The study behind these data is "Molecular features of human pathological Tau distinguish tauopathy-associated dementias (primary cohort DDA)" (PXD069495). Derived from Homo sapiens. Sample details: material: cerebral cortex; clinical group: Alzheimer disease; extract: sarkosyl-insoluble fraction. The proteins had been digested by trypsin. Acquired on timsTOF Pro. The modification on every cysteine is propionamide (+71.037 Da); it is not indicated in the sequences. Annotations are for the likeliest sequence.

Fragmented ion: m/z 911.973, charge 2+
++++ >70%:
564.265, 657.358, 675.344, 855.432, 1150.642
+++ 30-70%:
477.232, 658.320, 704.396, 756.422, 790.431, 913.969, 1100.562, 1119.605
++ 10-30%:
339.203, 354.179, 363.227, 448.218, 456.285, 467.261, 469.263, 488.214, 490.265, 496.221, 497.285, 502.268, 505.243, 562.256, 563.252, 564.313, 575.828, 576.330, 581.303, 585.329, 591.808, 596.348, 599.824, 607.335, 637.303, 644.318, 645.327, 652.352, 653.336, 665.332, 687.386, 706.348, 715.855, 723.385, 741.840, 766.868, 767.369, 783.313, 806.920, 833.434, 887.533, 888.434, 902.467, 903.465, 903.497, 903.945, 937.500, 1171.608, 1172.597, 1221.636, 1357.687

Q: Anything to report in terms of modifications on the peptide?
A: The answer is no.

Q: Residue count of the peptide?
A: Peptide length = 16 residues.

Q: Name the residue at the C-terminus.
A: Lysine, symbol K.

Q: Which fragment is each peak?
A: 477.232 = y4; 564.265 = y5 +S; 790.431 = y7 +LL; 937.500 = y8 +F; 1100.562 = y9 +Y; 1171.608 = y10 +A; 855.432 = y15++; 339.203 = b3 +LPQ; 467.261 = b4 +Q; 581.303 = b5 +N; 723.385 = b7 +AA; 706.348 = b7-NH3; 903.465 = prec-NH3++; 354.179 = int PQQ

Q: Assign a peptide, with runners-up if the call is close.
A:
#1 LPQQNAAYFLLSTNDK (99%)